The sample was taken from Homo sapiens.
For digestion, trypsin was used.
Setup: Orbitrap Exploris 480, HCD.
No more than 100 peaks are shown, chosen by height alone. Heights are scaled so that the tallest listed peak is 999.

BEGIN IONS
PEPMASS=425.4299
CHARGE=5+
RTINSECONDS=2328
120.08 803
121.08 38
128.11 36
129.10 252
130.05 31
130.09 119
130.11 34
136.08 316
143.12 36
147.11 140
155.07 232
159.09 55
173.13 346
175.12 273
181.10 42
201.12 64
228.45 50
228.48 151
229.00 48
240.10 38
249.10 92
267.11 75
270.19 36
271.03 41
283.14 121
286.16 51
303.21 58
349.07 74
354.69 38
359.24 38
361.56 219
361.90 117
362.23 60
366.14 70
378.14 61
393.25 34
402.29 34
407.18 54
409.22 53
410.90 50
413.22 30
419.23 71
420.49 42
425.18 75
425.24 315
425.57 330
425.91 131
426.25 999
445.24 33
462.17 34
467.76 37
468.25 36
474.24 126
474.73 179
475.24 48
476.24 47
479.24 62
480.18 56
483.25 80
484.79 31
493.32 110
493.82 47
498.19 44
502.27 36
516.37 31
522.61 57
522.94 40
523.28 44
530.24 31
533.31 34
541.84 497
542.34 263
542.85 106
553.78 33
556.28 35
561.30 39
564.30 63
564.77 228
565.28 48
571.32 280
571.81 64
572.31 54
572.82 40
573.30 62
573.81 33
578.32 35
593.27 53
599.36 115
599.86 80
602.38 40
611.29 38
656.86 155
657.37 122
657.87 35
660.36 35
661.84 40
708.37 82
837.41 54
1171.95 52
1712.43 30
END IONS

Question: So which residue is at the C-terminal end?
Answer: R = arginine.

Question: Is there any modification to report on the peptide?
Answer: No reportable modification.

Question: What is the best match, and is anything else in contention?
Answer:
#1 SLEHSGSLDDPNRISLVKR	near certain, 99%

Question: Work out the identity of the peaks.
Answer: y1 = 175.12; y2 = 303.21; y3 = 402.29; y8++ = 493.32; y9++ = 541.84; y9+++ = 361.56; y10++ = 599.36; y11++ = 656.86; b2 = 201.12; b6-H2O = 593.27; a2 = 173.13; p+++ = 708.37; y9+++ isotope = 361.90; y9+++ 2nd isotope = 362.23; y8++ isotope = 493.82; y9++ isotope = 542.34; y9++ 2nd isotope = 542.85; y10++ isotope = 599.86; y11++ isotope = 657.37; y11++ 2nd isotope = 657.87

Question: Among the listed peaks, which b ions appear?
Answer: b2.

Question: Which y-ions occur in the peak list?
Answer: y1, y2, y3, y8, y9, y10 and y11.